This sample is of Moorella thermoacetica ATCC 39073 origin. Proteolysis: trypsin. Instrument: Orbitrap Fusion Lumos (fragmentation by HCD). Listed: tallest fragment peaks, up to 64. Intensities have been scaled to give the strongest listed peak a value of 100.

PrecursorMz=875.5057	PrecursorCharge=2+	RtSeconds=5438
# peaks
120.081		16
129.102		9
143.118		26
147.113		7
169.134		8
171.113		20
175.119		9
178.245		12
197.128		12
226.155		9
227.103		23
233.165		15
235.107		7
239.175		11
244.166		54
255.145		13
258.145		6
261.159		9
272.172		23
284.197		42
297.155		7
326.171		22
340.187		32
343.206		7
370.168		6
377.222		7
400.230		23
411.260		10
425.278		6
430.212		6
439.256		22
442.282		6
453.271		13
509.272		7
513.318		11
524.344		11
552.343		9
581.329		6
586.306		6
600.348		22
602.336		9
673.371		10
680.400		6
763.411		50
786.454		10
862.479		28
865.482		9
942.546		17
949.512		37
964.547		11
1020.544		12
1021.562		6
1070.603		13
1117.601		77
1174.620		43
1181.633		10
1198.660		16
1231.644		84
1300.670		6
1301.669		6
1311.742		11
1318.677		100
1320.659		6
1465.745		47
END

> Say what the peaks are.
244.17 [y2], 284.20 [int. VIA], 340.19 [int. PEL], 326.17 [b3], 439.26 [b4], 942.55 [y10], 1198.66 [y12], 453.27 [int. PELI], 1070.60 [y11], 197.13 [b2], 1311.74 [y13], 964.55 [b9], 524.34 [a5], 1181.63 [y12-NH3], 673.37 [y7], 411.26 [a4], 786.45 [y8], 129.10 [y1-H2O], 552.34 [b5], 226.16 [y2-H2O], 602.34 [y6], 865.48 [b8], 169.13 [a2], 147.11 [y1], 581.33 [int. PELIQ], 680.40 [b6]

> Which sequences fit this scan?
VPELIQQGVIAGGMIPK [high, 90%]

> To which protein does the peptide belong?
Acetylglutamate kinase (argB, Q2RG64), residues 237 to 253 (not unique: other genes encoding it, 1).

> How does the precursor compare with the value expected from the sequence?
Theory gives m/z 875.5002; the error is then +6.3 ppm.

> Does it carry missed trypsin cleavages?
Missed cleavages: none.

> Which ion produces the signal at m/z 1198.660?
m/z 1198.660 represents y12, namely the last 12 residues (QQGVIAGGMIPK), charge 1+.